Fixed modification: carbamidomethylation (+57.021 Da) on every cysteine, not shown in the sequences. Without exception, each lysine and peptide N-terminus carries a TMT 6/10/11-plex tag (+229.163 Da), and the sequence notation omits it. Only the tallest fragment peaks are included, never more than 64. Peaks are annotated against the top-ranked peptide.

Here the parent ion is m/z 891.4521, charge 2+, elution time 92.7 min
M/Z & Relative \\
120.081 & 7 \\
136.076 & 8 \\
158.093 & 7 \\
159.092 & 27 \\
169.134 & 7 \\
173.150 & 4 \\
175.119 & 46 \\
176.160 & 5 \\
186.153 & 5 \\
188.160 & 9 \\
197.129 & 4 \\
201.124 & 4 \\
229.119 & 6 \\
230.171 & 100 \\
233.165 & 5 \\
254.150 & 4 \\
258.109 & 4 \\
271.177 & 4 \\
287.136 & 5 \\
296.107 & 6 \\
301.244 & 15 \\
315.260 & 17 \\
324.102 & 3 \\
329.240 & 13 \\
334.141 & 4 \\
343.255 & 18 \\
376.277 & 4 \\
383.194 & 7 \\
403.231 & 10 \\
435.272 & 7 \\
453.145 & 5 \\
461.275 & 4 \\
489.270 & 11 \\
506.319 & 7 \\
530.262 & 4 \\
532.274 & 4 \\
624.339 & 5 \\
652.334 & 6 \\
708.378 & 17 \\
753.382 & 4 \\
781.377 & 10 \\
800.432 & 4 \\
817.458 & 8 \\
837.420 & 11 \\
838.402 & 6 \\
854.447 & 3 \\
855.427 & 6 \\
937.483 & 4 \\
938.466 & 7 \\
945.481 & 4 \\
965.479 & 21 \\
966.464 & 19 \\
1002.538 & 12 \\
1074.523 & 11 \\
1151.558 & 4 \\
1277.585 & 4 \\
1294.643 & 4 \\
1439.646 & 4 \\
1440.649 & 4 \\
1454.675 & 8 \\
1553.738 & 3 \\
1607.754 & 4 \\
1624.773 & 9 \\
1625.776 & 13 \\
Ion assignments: 175.119 is y1, 403.231 is y3, 532.274 is y4, 945.481 is y7, 1074.523 is y8, 1439.646 is y11, 343.255 is b1, 506.319 is b2, 708.378 is b4, 837.420 is b5, 965.479 is b6, 1151.558 is b7, 158.093 is y1-NH3, 287.136 is y2-NH3, 315.260 is a1, 937.483 is a6, 136.076 is Imm-Y, 159.092 is Imm-W, 230.171 is cleaved tag, 1440.649 is y11 M+1
Peptide candidates:
1. LYSDEQWVEVER (confidence 0.99)
PTMs: only the fixed ones; Molecular formula: C77[13C]4H121N18[15N]O26; Theoretical neutral mass: 1780.8835 Da; Bonds covered: 9 of 11; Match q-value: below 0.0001; From protein: Copine-6 (Cpne6, Q9Z140); Measured neutral mass: 1780.890 Da
Looks chimeric with: VCYEGQPVGEFIR, 2+, precursor 891.96. Ions: 435.272 is y3, 489.270 is b2, 652.334 is b3, 781.377 is b4, 817.458 is y7, 838.402 is b5, 1002.538 is y9, 1294.643 is y11, 1454.675 is y12

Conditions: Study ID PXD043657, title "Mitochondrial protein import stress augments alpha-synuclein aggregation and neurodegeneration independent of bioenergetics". Organism of origin: Mus musculus. Sample conditions: material: spinal cord, Triton X-100 insoluble fraction; extract: 0.5% Triton X-100 insoluble fraction. Digest: trypsin. The instrument was Orbitrap Fusion Lumos.